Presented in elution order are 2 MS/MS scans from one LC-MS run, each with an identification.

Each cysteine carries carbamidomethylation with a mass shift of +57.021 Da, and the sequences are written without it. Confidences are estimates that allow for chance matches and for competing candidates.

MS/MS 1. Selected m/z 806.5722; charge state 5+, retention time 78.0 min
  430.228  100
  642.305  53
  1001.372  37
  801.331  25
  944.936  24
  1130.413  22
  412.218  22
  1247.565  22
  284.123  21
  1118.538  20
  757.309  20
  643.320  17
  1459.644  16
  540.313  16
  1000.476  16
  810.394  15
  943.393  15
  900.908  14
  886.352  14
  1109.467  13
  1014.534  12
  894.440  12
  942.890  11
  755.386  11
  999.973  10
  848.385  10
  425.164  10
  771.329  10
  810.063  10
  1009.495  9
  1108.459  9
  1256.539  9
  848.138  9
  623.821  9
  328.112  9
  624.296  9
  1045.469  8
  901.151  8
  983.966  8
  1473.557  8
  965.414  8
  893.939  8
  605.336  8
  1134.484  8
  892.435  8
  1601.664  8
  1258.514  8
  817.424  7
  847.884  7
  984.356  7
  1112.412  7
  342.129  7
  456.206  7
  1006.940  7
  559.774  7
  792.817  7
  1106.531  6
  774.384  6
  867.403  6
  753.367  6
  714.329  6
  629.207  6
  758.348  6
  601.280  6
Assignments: y4 = 430.23; y6 +PD = 642.31; y7 +I = 755.39; y8 +H = 892.44; y10 +PE = 1118.54; y10^2 = 559.77; y11^2 +K = 623.82; y13^2 +WD = 774.38; y16^2 +PED = 944.94; y21^3 = 810.06; b4 = 456.21; b6 +WD = 757.31; b7 +E = 886.35; b8 +N(deam) = 1001.37; b9 +E = 1130.41; b10 +K = 1258.51; b13 +IDD = 1601.66; b13^2 = 801.33; b16^2 +PAD = 942.89; b17^2 +K = 1006.94; b18^3 +K = 714.33; y4-H2O = 412.22; y6-H2O = 624.30; y17-H2O^2 = 999.97; y17-NH3^2 = 1000.48; b8-NH3 = 984.36; b9-H2O = 1112.41; b13-NH3^2 = 792.82; DPA internal = 284.12; PDD internal = 328.11; PED internal = 342.13; PDPD internal = 425.16; PADKK internal = 540.31; PEDWDK internal = 771.33; y21^3 iso1 = 810.39; b16^2 iso1 = 943.39
Candidate: KPDDWDEN(deam)EKIDDPADKKPEDWDKPEHIPDPDAK
Confidence in the match: confident, 99%
Explained intensity: 69%
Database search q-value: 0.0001

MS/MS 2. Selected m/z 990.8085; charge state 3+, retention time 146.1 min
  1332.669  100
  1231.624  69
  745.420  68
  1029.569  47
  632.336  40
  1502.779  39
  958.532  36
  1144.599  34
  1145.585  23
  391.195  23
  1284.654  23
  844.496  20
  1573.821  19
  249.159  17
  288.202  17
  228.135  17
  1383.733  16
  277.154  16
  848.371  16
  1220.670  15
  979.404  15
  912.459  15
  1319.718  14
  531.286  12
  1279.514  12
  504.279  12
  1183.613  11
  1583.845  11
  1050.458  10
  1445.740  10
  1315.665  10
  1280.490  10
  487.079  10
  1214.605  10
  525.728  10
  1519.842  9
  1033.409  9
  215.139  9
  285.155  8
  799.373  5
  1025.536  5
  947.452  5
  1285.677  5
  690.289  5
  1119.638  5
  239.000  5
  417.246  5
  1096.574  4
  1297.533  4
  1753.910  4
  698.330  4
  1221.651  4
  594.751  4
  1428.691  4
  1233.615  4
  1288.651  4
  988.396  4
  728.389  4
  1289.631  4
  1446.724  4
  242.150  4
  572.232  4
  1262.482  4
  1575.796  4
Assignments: y2 +LR = 288.20; y3 +E = 417.25; y4 +N = 531.29; y5 +T = 632.34; y6 +L = 745.42; y7 +V = 844.50; y8 +N = 958.53; y9 +A = 1029.57; y10 +D = 1144.60; y11 +S = 1231.62; y12 +T = 1332.67; y13 +I = 1445.74; y14 +G = 1502.78; y15 +A = 1573.82; b2 +IY = 277.15; b3 +N = 391.20; b4 +L = 504.28; b7 +NDD = 848.37; b8 +M = 979.40; b9 +A = 1050.46; b11 +CS = 1297.53; y6-NH3 = 728.39; y11-NH3 = 1214.61; y12-NH3 = 1315.67; b11-H2O = 1279.51; b11-NH3 = 1280.49; a2 = 249.16; IT internal = 215.14; NL internal = 228.14; AGI internal = 242.15; ANV internal = 285.16
Candidate: IYNLNDDMACSVAGITSDANVLTNELR as its M+1 isotope
Confidence in the match: confident, 99%
Explained intensity: 73%
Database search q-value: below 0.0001

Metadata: Source species: Mytilus edulis. Digestive gland mitochondria; Pro-Q Diamond phosphoprotein enrichment; short SDS-PAGE, in-gel reduction, alkylation, trypsin digestion, StageTip cleanup; nano-LC reversed phase ESI-MS/MS on Q Exactive Plus, label-free. Conditions of this sample: material: digestive gland mitochondria; extract: phosphoprotein enrichment; treatment: normoxic control. Digestion enzyme: trypsin.